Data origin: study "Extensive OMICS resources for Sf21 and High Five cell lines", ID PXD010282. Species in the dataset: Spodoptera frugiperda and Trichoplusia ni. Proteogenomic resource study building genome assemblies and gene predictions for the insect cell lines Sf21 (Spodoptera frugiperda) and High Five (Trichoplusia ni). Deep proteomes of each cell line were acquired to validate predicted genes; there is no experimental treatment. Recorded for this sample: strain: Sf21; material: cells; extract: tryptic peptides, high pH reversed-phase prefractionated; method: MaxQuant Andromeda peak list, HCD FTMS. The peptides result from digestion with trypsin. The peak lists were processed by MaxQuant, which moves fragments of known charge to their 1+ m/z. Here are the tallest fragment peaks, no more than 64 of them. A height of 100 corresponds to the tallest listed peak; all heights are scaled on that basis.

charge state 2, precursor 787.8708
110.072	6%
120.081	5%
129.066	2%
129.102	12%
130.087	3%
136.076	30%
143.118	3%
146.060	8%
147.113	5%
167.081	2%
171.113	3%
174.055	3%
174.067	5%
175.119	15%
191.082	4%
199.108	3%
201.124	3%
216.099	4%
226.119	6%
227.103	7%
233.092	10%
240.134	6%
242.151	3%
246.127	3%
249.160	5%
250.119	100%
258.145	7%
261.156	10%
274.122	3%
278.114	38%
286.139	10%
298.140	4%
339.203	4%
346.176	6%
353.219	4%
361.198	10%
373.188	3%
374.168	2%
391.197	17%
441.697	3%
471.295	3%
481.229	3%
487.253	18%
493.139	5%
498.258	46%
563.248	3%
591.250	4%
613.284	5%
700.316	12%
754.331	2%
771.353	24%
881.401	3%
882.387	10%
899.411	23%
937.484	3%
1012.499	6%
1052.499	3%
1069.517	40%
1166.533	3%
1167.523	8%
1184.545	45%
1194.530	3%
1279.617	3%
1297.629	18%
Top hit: NYIDGLQASDHWR
Probability: 0.99
Formula: C69H99N21O22 | Calculated monoisotopic mass: 1573.7274 Da | Error: -0.2 ppm | Matched intensity: 75% | Backbone bonds with an ion: 11 of 12 | Neutral mass: 1573.727 Da | Stretches of unproven order: N1-Y2
Peak assignments:
y(1) 175.119
y(2) 361.198
y(3) 498.258
y(4) 613.284
y(5) 700.316
y(6) 771.353
y(7) 899.411
y(8) 1012.499
y(9) 1069.517
y(10) 1184.545
y(11) 1297.629
b(2) 278.114
b(3) 391.197
b(5) 563.248
y(3)-NH3 481.229
y(6)-NH3 754.331
y(7)-H2O 881.401
y(7)-NH3 882.387
y(7)-NH3^2 441.697
y(9)-NH3 1052.499
y(10)-H2O 1166.533
y(10)-NH3 1167.523
y(11)-H2O 1279.617
b(3)-H2O 373.188
b(3)-NH3 374.168
a(2) 250.119
GL-CO internal 143.118
GL internal 171.113
LQ internal 242.151
IDG internal 286.139
immonium H 110.072
immonium Y 136.076